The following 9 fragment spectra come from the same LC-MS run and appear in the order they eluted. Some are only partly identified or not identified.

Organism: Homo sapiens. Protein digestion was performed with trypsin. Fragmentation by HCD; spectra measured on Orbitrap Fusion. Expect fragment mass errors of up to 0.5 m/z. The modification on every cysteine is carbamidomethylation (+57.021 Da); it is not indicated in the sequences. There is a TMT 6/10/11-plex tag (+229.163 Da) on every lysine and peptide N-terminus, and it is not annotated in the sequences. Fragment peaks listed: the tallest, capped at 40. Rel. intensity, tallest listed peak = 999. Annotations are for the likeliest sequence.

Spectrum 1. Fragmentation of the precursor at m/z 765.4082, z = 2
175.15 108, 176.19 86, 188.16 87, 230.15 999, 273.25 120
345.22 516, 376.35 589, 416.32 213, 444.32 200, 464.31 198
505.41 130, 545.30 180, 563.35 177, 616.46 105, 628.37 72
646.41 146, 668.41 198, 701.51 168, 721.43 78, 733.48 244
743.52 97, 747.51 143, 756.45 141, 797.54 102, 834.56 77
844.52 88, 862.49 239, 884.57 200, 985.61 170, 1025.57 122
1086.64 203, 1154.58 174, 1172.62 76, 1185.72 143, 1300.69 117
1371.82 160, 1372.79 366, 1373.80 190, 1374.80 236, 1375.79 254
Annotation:
y1 +K	376.35
y2 +E	505.41
y3 +Y	668.41
y4 +E	797.54
y5 +S	884.57
y6 +T	985.61
y7 +T	1086.64
y8 +V	1185.72
b1 +D	345.22
b2 +V	444.32
b3 +T	545.30
b4 +T	646.41
b5 +S	733.48
b6 +E	862.49
b7 +Y	1025.57
b8 +E	1154.58
b4-H2O	628.37
b6-H2O	844.52
a2	416.32
a6	834.56
parent-H2O²⁺	756.45
Leading candidate: DVTTSEYEK
Assignment confidence: 0.99
Also possible: none
Mass error: -0.5 ppm
Cleavages seen: 8 of 8
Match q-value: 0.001
Peptide ends: one end was not made by the enzyme

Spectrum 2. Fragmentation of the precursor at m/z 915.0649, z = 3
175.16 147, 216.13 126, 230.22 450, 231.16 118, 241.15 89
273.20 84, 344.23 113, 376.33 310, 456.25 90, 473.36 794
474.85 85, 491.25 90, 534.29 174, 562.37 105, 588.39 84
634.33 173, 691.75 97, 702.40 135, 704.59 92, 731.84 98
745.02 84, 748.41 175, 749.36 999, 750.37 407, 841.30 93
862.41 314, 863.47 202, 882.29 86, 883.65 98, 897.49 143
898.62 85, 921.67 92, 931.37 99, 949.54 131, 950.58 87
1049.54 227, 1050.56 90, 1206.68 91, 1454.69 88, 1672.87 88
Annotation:
y1 +R	175.16
y5	534.29
y7 +S(+27.99)V	748.41
y8 +D	863.47
b4	634.33
b5 +D	749.36
b6 +I	862.41
b7 +S	949.54
b9 +QE	1206.68
a3	491.25
y10 or a8	1049.54
b5 iso1	750.37
b7 iso1	950.58
Leading candidate: GTMDDISQEEGSSQGEDS(+27.99)VSGSQR
Assignment confidence: 0.55
Also possible: GTMDDISQEEGSSQGEDSVSGS(+27.99)QR (0.15); GTMDDISQEEGSSQGEDSVS(+27.99)GSQR (0.15)
The fragments leave the site open.

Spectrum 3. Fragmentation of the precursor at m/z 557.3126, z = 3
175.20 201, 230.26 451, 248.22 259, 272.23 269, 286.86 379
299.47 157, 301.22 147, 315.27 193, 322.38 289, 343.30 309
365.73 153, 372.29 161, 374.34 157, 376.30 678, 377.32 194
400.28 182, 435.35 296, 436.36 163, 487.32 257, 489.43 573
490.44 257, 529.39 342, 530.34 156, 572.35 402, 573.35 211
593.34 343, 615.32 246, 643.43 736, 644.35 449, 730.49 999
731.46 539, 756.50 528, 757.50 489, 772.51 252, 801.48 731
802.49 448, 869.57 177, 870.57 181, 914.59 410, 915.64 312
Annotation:
y1 +R	175.20
y2 +P	272.23
y4 +HY	572.35
y4²⁺	286.86
y5 +A	643.43
y5²⁺	322.38
y6 +I	756.50
y7 +L	869.57
b1 +I	343.30
b2 +G	400.28
b3 +S	487.32
b4 +Q	615.32
b5 +D	730.49
b5²⁺	365.73
b6 +A	801.48
b7 +L	914.59
a1	315.27
a2	372.29
y3 or y7²⁺	435.35
b5 iso1	731.46
b6 iso1	802.49
Leading candidate: IGSQDALIAHYPR
Assignment confidence: 0.99
Also possible: none
Mass error: +0.6 ppm
Cleavages seen: 11 of 12
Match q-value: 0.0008
Peptide ends: one end was not made by the enzyme

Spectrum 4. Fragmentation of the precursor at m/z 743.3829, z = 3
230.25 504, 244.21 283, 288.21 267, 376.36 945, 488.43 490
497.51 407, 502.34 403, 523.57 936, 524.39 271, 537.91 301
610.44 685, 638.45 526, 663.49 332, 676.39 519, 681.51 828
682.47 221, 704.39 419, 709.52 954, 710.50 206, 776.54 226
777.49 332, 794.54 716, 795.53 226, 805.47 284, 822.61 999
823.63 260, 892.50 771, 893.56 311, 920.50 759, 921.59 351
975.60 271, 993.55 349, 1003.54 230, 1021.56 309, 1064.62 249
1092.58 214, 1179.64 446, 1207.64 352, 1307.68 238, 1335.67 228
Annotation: -
Leading candidate: no peptide assigned

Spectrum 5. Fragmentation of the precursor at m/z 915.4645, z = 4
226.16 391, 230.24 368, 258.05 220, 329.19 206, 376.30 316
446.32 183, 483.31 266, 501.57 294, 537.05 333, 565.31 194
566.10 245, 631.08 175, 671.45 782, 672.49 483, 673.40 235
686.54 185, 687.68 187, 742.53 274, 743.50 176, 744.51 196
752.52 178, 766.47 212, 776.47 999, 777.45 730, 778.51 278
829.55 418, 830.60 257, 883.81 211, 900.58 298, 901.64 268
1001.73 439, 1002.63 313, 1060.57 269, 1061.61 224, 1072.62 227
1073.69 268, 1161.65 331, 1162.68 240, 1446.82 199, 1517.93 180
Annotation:
y4	446.32
y6 +PQ	671.45
y7 +A	742.53
y8 +S	829.55
y9 +A	900.58
y10 +C	1060.57
y11 +T	1161.65
y21²⁺	1001.73
b1 +V	329.19
b5	776.47
b8 +PQA	1072.62
b8²⁺	537.05
b7²⁺ or a3	501.57
y8 iso1	830.60
y10 iso1	1061.61
y11 iso1	1162.68
Leading candidate: VLSSCPQAGEATLLAPSTEAGGGLTCASAPQGTLR selected as M+1
Assignment confidence: 0.70
Also possible: VLSSCPQAGEATLLAPSTEAGGGLTCASAPQ(+0.98)GTLR (0.05); VLSSCPQ(+0.98)AGEATLLAPSTEAGGGLTCASAPQGTLR (0.05)

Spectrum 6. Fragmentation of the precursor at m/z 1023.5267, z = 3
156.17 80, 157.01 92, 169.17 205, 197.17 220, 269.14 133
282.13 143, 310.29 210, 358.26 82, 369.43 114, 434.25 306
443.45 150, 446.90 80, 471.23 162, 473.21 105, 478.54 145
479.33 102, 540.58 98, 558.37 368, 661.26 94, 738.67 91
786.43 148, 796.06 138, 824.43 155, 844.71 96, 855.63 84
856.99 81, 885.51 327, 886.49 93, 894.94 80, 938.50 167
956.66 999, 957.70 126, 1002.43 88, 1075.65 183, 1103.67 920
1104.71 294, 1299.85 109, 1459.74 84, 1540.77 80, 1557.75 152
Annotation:
y1 +H	156.17
y2 +I	269.14
y9	938.50
y15	1557.75
b1 +Q	358.26
b2 +L	471.23
b3 +S	558.37
b8	1103.67
y15-NH3	1540.77
a8	1075.65
b6²⁺ or a2	443.45
b6 or y17²⁺	885.51
b16-H2O²⁺ or b7	956.66
y25²⁺ or b10	1299.85
b8 iso1	1104.71
Leading candidate: QLSPTEAFPVLVGDMDNSGSLNAQVIH
Assignment confidence: 0.90
Also possible: none
Mass error: +3.1 ppm
Cleavages seen: 8 of 26
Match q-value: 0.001
Peptide ends: one end was not made by the enzyme

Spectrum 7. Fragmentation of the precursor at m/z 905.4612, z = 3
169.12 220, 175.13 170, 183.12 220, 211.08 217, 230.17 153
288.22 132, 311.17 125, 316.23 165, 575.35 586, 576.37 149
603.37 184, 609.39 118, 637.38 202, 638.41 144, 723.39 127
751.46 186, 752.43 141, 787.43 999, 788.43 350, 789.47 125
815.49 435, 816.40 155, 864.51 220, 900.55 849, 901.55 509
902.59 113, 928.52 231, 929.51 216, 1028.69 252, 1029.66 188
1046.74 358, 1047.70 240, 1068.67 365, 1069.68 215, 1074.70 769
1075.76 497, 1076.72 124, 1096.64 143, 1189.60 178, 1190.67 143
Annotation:
y1 +R	175.13
y5	637.38
y6 +N	751.46
y7 +I	864.51
y9 +PL	1074.70
y10 +D	1189.60
b3 +TED	575.35
b3²⁺	288.22
b5 +PD	787.43
b6 +L	900.55
b8 +PA	1068.67
b3 iso1	576.37
b5 iso1	788.43
b6 iso1	901.55
b8 iso1	1069.68
y9 iso1	1075.76
y10 iso1	1190.67
Leading candidate: TEDPDLPAFYFDPLINPIS(+27.99)HR
Assignment confidence: 0.80
Also possible: none

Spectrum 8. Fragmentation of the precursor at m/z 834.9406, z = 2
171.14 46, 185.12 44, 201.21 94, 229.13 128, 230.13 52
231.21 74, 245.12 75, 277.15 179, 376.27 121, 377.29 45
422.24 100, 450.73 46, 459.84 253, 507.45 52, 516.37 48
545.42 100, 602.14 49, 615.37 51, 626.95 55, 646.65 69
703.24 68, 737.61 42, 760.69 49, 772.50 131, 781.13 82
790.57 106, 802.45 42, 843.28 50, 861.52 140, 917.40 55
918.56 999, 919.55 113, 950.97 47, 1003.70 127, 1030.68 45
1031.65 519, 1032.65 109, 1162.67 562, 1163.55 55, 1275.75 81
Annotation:
y4	507.45
b3 +ISD	545.42
b6 +TGS	790.57
b7 +A	861.52
b8 +G	918.56
b9 +L	1031.65
b10 +M	1162.67
b11 +L	1275.75
y2-H2O	277.15
y3-H2O	376.27
b6-H2O	772.50
a9	1003.70
b8 iso1	919.55
b9 iso1	1032.65
b10 iso1	1163.55
Leading candidate: ISDTGSAGLMLVEF
Assignment confidence: 0.99
Also possible: none
Mass error: +1.4 ppm
Cleavages seen: 7 of 13
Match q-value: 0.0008
Peptide ends: one end was not made by the enzyme

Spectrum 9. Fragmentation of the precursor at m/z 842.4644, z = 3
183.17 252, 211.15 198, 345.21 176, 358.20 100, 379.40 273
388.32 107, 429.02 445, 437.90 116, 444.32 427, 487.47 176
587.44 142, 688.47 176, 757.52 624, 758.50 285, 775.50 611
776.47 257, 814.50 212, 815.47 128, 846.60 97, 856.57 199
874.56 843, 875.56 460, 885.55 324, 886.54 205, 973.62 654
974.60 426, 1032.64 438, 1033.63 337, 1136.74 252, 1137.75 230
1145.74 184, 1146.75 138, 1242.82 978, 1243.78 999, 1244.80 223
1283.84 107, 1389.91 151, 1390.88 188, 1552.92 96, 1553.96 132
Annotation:
y5	587.44
y7 +NL	814.50
y8 +A	885.55
y9 +F	1032.64
y10 +L	1145.74
y11 +P	1242.82
y12 +F	1389.91
y13 +Y	1552.92
b2 +DV	444.32
b4 +PF	688.47
b5 +S	775.50
b5²⁺	388.32
b6 +V	874.56
b6²⁺	437.90
b7 +V	973.62
b7²⁺	487.47
b8 +Y	1136.74
b9 +F	1283.84
b5-H2O	757.52
a6	846.60
b1 or y3	345.21
b6-H2O or b13²⁺	856.57
b5-H2O iso1	758.50
b5 iso1	776.47
y7 iso1	815.47
b6 iso1	875.56
y8 iso1	886.54
b7 iso1	974.60
y9 iso1	1033.63
b8 iso1	1137.75
y10 iso1	1146.75
Leading candidate: DVPFSVVYFPLFANLNQLGR
Assignment confidence: 0.99
Also possible: none
Mass error: +1.3 ppm
Cleavages seen: 12 of 19
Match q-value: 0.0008